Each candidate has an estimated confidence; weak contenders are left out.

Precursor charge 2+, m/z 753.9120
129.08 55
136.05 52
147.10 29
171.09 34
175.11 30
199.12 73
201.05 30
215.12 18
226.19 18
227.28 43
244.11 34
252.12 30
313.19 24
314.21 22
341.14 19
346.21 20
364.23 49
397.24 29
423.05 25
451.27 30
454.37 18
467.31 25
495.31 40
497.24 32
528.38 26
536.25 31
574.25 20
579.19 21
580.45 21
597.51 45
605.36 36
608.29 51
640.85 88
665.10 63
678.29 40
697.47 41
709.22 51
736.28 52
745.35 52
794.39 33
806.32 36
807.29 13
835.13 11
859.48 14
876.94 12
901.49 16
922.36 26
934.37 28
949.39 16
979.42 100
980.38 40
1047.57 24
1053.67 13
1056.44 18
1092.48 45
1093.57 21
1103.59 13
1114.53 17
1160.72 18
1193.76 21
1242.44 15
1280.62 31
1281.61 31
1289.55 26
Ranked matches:
#1 LLSTIGKDLDFER - 99%
Modifications: none | Formula: C67H111N17O22 | Calculated mass: 1505.8090 Da | Error: +0.3 ppm | Share of listed intensity explained: 40% | Backbone bonds with an ion: 9 of 12 | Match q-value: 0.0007 | Precursor neutral mass: 1505.809 Da | Stretches of unproven order: D8-D10, F11-E12
Explained peaks: 175.11 -> y1, 451.27 -> y3, 794.39 -> y6, 922.36 -> y7, 979.42 -> y8, 1092.48 -> y9, 597.51 -> y10(2+), 1280.62 -> y11, 640.85 -> y11(2+), 697.47 -> y12(2+), 227.28 -> b2, 314.21 -> b3, 528.38 -> b5, 1056.44 -> b10, 397.24 -> b4-H2O, 199.12 -> a2, 745.35 -> precursor-H2O(2+), 980.38 -> y8+i, 1093.57 -> y9+i, 1281.61 -> y11+i

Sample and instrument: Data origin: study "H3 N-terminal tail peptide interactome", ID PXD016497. Sample source (organism): Xenopus laevis. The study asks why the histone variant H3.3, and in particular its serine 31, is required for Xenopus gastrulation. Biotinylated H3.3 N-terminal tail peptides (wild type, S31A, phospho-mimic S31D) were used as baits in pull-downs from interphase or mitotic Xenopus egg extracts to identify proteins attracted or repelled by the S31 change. The peptides come from proteins digested with trypsin. Fragmentation: HCD; instrument: Orbitrap Fusion. Fragment tolerance: 0.5 m/z.